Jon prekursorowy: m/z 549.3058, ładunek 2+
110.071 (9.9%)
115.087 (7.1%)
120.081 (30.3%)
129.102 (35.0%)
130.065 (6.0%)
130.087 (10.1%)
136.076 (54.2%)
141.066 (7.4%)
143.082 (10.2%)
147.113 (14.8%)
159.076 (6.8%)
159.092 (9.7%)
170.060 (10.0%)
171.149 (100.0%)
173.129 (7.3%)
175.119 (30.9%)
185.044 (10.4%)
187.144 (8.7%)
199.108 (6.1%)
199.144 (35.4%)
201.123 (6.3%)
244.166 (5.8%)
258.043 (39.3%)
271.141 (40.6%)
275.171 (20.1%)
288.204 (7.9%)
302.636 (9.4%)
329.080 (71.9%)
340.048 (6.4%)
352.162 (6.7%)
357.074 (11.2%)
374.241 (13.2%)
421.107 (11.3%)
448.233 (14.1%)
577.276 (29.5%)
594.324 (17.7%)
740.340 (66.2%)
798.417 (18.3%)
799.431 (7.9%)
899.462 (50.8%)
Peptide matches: {"VVTGFGYVGAK": "almost certain, 99%"}
Molecular formula: C52H80N12O14
Calculated mass: 1096.5917 Da
Backbone bonds with an ion: 6 of 10
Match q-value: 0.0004
From protein: ATP phosphoribosyltransferase (LOC100821967, I1HA18)
Location: 207-217
Organism: Brachypodium distachyon
Measured neutral mass: 1096.597 Da
Order not fixed by the main ion series: G4-F5, G6-Y7, G9-A10
Identified fragments: 120.081 = imm F; 129.102 = y1-H2O; 130.087 = y1-NH3; 136.076 = imm Y; 141.066 = internal TG-H2O; 147.113 = y1; 159.076 = internal TG; 171.149 = a2; 199.144 = b2; 201.123 = y2-NH3; 275.171 = y3; 374.241 = y4; 594.324 = y6; 798.417 = y8; 899.462 = y9

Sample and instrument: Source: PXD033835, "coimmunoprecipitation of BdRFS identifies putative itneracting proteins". The sample comes from Brachypodium distachyon. The sample: material: leaf; health: healthy; extract: co-immunoprecipitation eluate, in-gel trypsin digest. The protease here was trypsin. Instrument: Q Exactive HF, HCD.